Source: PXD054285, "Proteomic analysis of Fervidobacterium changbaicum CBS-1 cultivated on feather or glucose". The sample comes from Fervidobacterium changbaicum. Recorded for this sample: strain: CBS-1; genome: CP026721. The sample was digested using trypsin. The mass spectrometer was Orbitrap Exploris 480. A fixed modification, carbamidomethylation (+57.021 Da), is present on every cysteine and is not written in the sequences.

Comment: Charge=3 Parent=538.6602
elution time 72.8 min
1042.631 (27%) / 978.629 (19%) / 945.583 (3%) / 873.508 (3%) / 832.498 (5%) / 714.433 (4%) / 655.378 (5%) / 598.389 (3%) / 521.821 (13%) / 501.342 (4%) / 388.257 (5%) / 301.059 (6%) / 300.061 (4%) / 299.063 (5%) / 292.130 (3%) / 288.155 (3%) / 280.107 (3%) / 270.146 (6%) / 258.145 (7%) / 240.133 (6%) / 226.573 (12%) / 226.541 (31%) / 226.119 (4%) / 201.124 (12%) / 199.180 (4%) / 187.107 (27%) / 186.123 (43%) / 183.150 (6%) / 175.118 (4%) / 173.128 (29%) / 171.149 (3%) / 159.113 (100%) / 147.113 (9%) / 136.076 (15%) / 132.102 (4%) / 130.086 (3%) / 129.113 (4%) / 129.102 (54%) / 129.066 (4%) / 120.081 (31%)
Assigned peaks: 147.113 (y1), 388.257 (y3), 501.342 (y4), 832.498 (y7), 945.583 (y8), 1042.631 (y9), 521.821 (y9²⁺), 714.433 (y13²⁺), 187.107 (b2), 288.155 (b3), 129.102 (y1-H2O), 130.086 (y1-NH3), 258.145 (y2-NH3), 978.629 (y9-CH4SO), 270.146 (b3-H2O), 159.113 (a2), 173.128 (int(VT-CO)), 186.123 (int(GK)), 201.124 (int(VT))
Rank 1: SVTVGKPLAM(+15.99)LLLQK, 0.99
Mods: oxidation on M10
Error: +0.1 ppm
Intensity explained: 70%
Backbone bonds with an ion: 8 of 14
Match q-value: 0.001
Taxon: Fervidobacterium changbaicum
Observed mass: 1612.959 Da
Residues whose order the peaks leave open: S1-V2, V4-K6, A9-L11, L13-Q14